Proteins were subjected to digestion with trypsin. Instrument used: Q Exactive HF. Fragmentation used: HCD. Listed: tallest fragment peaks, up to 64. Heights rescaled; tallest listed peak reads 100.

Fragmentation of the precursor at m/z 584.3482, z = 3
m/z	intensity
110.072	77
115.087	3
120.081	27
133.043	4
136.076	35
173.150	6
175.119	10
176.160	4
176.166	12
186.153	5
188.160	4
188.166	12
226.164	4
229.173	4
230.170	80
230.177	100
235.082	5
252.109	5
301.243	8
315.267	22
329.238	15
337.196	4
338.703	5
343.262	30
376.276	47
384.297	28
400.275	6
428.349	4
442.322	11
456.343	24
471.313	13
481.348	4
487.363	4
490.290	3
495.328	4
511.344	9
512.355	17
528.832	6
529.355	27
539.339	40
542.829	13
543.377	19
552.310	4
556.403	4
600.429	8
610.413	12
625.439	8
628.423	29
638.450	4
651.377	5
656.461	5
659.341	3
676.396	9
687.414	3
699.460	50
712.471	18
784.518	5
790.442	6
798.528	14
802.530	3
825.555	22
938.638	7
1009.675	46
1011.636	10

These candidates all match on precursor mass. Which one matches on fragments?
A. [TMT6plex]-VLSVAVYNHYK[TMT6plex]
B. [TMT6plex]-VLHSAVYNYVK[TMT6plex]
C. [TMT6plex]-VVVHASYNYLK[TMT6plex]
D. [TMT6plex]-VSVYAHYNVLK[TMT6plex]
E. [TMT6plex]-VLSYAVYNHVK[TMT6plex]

A, [TMT6plex]-VLSVAVYNHYK[TMT6plex].

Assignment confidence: 99%
Assigned peaks: tag ion (230.17), immonium H (110.07), b5 (699.46), y1 (376.28), y2 (539.34), immonium Y (136.08), b4 (628.42), b3 (529.36), b1 (329.24), b6 (798.53), b4-H2O (610.41), b2 (442.32), b3-H2O (511.34), y3 (676.40), a1 (301.24), a4 (600.43), y4 (790.44), y3++ (338.70)